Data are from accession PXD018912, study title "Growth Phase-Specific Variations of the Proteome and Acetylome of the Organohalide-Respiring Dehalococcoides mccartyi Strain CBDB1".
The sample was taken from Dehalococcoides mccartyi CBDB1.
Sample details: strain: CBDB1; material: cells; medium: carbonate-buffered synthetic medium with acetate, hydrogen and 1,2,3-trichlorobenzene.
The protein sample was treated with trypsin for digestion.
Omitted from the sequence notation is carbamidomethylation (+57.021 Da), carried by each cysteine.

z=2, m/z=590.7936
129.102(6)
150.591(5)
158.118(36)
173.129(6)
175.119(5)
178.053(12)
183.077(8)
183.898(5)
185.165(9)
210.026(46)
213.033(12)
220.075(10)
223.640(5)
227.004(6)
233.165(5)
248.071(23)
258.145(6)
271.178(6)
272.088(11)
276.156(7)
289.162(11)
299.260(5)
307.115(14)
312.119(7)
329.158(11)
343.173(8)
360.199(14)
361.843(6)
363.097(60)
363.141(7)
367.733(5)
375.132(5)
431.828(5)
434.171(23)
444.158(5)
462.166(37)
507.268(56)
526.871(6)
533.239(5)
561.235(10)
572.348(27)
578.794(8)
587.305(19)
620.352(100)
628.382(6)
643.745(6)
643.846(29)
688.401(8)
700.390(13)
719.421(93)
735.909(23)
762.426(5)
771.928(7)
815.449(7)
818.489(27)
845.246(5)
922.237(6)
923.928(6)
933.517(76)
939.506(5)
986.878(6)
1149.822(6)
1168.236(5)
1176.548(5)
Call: SCDVVIFAGGR
How sure: confident, 99%
Close rivals: none
Mods: only the fixed ones
Chemical formula: C50H81N15O16S
Monoisotopic mass: 1179.5706 Da
Precursor mass error: +1.7 ppm
Bonds covered: 8 of 10
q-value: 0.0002
Protein: Conserved domain protein (cbdbA632, A0A916KM42)
Protein positions: 101-111
Species: Dehalococcoides mccartyi
Order taken from the database: S1-C2
Assignments: {"175.119": "y1", "220.075": "a2", "248.071": "b2", "289.162": "y3", "343.173": "y4-NH3", "360.199": "y4", "363.097": "b3", "375.132": "internal CDV", "434.171": "a4", "444.158": "b4-H2O", "462.166": "b4", "507.268": "y5", "533.239": "a5", "561.235": "b5", "620.352": "y6", "719.421": "y7", "818.489": "y8", "933.517": "y9"}